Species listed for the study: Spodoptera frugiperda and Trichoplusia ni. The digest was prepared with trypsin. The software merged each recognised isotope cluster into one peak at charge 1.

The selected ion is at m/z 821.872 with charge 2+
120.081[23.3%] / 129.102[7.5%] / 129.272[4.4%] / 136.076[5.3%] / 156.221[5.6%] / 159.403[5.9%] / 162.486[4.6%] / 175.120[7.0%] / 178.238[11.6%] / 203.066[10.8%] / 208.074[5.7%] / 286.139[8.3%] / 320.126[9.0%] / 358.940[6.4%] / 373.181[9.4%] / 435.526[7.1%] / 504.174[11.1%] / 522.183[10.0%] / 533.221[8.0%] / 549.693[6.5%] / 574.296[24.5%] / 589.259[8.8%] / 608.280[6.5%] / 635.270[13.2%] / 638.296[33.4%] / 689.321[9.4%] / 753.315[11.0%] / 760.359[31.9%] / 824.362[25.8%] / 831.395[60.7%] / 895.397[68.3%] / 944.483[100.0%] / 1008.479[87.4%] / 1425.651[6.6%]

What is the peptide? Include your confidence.
SDFDGILAADGTTM(+15.99)GR, 0.99

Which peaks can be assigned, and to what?
- imm. F, 120.081
- y1, 175.120
- b2, 203.066
- internal DGI, 286.139
- internal FDG, 320.126
- b5-18, 504.174
- b5, 522.183
- y6-64, 574.296
- b6, 635.270
- y6, 638.296
- y7-64, 689.321
- y7, 753.315
- y8-64, 760.359
- y8, 824.362
- y9-64, 831.395
- y9, 895.397
- y10-64, 944.483
- y10, 1008.479

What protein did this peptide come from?
Uncharacterized protein LOC113505135 (LOC113505135, A0A7E5WSA1, Trichoplusia ni), residues 534 to 549.

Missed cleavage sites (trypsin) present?
Missed sites: 0.